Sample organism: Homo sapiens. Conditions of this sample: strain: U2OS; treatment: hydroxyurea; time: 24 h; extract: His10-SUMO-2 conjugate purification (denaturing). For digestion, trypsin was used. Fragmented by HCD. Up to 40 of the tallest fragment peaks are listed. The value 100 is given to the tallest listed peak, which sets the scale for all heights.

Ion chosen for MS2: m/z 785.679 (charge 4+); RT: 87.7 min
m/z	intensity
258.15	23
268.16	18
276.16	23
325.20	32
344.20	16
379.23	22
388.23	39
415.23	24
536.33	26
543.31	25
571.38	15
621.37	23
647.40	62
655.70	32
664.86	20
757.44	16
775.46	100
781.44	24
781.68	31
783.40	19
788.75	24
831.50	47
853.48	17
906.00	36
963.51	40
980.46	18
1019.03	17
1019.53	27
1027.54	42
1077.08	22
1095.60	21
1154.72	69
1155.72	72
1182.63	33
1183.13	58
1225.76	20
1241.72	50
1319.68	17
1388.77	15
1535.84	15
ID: APRPPKQPNVQDFQFFPPRLFELLEK with an M+1 precursor (prob. 0.90)
Elemental formula: C149H224N38O37
Measured neutral mass: 3138.687 Da (M+1 peak)
Marked peaks: 276.16 = y2 | 1241.72 = y10 | 621.37 = y10 2+ | 906.00 = y14 2+ | 963.51 = y15 2+ | 1027.54 = y16 2+ | 1077.08 = y17 2+ | 1182.63 = y19 2+ | 788.75 = y19 3+ | 325.20 = b3 | 647.40 = b6 | 775.46 = b7 | 388.23 = b7 2+ | 543.31 = b10 2+ | 664.86 = b12 2+ | 258.15 = y2-H2O | 1019.03 = y16-NH3 2+ | 757.44 = b7-H2O | 379.23 = b7-H2O 2+ | 1019.53 = y16-NH3 2+ M+1 | 1183.13 = y19 2+ M+1